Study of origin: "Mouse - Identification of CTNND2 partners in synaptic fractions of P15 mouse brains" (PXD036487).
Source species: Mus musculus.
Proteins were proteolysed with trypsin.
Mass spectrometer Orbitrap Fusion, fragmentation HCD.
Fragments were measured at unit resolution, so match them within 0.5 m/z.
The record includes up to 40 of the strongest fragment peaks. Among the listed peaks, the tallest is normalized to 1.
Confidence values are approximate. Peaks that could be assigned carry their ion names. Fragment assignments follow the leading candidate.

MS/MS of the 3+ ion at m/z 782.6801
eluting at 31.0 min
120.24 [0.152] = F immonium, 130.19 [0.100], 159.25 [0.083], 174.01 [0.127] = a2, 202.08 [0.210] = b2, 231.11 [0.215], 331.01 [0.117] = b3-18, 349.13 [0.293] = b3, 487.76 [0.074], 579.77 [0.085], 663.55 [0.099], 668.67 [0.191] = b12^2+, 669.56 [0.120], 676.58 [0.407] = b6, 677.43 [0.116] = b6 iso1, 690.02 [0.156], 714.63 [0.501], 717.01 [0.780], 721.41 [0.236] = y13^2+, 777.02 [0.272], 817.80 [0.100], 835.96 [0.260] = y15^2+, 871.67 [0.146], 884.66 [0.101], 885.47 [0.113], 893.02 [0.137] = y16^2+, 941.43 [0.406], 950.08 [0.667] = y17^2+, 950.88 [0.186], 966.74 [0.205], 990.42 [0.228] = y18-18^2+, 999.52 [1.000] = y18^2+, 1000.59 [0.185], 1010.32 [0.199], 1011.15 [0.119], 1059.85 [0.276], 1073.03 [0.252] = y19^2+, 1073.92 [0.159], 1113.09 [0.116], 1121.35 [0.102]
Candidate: NSFVNNTQGDEENGFSDRTSK
P(correct): 0.90
Mods: none
Molecular formula: C95H144N30O40
Mass error: +1.2 ppm
Share of listed intensity explained: 47%
Bond coverage: 7 of 20
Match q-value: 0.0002
Source protein: Rho GTPase-activating protein 5 (Arhgap5, P97393)
Location: 1124-1144